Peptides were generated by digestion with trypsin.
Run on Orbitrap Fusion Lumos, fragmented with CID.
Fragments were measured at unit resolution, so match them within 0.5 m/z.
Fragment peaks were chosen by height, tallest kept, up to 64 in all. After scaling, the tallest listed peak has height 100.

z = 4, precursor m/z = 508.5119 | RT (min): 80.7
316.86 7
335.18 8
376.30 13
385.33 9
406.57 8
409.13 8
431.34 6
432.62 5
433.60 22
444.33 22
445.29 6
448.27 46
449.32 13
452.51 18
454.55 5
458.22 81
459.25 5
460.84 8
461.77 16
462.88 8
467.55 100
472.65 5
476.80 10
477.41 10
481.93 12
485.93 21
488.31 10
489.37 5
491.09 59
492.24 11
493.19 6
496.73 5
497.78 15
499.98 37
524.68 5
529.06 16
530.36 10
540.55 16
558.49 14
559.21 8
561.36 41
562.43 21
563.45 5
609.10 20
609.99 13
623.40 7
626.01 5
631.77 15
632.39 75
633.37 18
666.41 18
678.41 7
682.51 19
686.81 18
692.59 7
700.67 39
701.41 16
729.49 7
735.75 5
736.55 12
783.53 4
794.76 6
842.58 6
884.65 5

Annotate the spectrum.
448.27 (y3) | 561.36 (y4) | 632.39 (y5) | 385.33 (y6++) | 540.55 (y8++) | 609.10 (y9++) | 444.33 (b2) | 701.41 (b4) | 476.80 (b6++) | 558.49 (b7++) | 631.77 (b8++) | 700.67 (b9++) | 467.55 (b9+++) | 491.09 (b10+++) | 445.29 (b2 13C) | 449.32 (y3 13C) | 633.37 (y5 13C)

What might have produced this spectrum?
[TMT6plex]-ITPC[Carbamidomethyl]NHYFHALC[Carbamidomethyl]LR (99%)

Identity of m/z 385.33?
m/z 385.33 is y6++: the last 6 residues (HALCLR), charge 2+.